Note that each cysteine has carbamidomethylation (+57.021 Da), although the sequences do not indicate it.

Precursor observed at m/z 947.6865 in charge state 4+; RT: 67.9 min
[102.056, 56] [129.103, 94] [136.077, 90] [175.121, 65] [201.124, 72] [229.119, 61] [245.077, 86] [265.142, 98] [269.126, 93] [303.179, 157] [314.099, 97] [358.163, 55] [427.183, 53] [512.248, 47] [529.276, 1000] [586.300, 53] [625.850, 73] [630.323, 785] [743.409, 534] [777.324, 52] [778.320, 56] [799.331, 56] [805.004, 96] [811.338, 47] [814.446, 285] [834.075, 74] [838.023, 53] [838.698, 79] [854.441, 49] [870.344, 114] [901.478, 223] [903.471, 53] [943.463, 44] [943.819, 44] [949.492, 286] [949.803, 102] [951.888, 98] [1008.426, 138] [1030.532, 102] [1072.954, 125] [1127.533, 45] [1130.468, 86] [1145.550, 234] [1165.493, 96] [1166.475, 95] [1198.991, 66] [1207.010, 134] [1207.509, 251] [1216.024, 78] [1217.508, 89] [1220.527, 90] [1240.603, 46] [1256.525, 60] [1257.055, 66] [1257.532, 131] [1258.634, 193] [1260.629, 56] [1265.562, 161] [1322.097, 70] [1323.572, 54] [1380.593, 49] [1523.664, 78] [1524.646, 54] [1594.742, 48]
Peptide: MKNDESNKENSSEMDYLENATVIDESALTPEQR
Est. probability: 98%
Precursor error: +8.8 ppm; Protein match: Terminal uridylyltransferase 4 (TUT4, Q5TAX3); Protein positions: 242-274; Protein's organism: Homo sapiens; Residues whose order the peaks leave open: M1-D15, N19-A20, P30-E31
Fragment ions: imm(E) 102.056 | imm(Y) 136.077 | y1 175.121 | internal-TV 201.124 | internal-ID 229.119 | internal-DE 245.077 | y4++ 265.142 | y2 303.179 | internal-IDE 358.163 | y4-NH3 512.248 | y4 529.276 | y5 630.323 | y6 743.409 | b20+++ 777.324 | y7 814.446 | b15++ 870.344 | y8 901.478 | y17++ 943.463 | b16++ 951.888 | b17++ 1008.426 | y9 1030.532 | b18++ 1072.954 | y10-H2O 1127.533 | y10 1145.550 | b20++ 1165.493 | b21-H2O++ 1207.010 | b21-NH3++ 1207.509 | b21++ 1216.024 | y11-H2O 1240.603 | b22-H2O++ 1256.525 | b22-NH3++ 1257.055 | y11 1258.634 | b22++ 1265.562 | b23++ 1322.097

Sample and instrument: The biological material was derived from Homo sapiens. Sample details: extract: whole proteome; method: triplex SILAC (light/medium/heavy), basic reversed-phase fractionation, Q Exactive; silac mix: light DMSO, medium lenalidomide 1 uM, heavy lenalidomide 10 uM; fraction: 15. The proteins underwent trypsin digestion. Fragmentation method: HCD.